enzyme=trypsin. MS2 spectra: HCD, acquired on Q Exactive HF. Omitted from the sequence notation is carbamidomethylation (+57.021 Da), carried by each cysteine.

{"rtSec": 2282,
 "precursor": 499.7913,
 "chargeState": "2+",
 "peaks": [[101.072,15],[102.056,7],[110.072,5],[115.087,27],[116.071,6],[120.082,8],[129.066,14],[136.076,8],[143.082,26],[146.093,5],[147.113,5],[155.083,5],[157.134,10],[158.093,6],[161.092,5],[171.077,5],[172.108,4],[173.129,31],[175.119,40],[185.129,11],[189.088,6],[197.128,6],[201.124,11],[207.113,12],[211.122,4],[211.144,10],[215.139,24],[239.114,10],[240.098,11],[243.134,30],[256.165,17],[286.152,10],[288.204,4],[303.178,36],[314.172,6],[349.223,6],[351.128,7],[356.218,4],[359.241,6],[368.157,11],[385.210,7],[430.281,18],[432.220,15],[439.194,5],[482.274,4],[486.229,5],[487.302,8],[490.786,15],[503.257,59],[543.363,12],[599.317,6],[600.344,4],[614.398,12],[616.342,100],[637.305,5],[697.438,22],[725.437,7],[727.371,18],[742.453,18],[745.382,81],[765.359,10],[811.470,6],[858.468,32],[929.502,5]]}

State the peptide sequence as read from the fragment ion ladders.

Precursor neutral mass is 997.568 Da (m/z 499.7913, charge state 2+).

Take water plus a proton (19.018) as the start and read the y series from the C-terminus:
y1 175.119: +156.101 = R
y2 288.204: +113.085 = L/I
y3 359.241: +71.037 = A
y4 430.281: +71.040 = A
y5 543.363: +113.082 = L/I
y6 614.398: +71.035 = A
y7 742.453: +128.055 = Q
Gap from the last y ion to MH+: 256.12 = tentatively Q + Q

The steps fix [gap 256.12]QALAALR, where a mass stands for residues that they leave open. Each L may be isoleucine.

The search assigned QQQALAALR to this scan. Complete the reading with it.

The gap of 256.12 is QQ, calculated 256.117.
The peptide's calculated mass is 997.567 Da.

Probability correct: 99%
Assigned peaks: 175.12: y1, 288.20: y2, 359.24: y3, 430.28: y4, 543.36: y5, 614.40: y6, 742.45: y7, 158.09: y1-17, 725.44: y7-17, 239.11: b2-18, 240.10: b2-17, 368.16: b3-17, 439.19: b4-17, 101.07: a1, 490.79: p-18^2, 256.17: internal ALA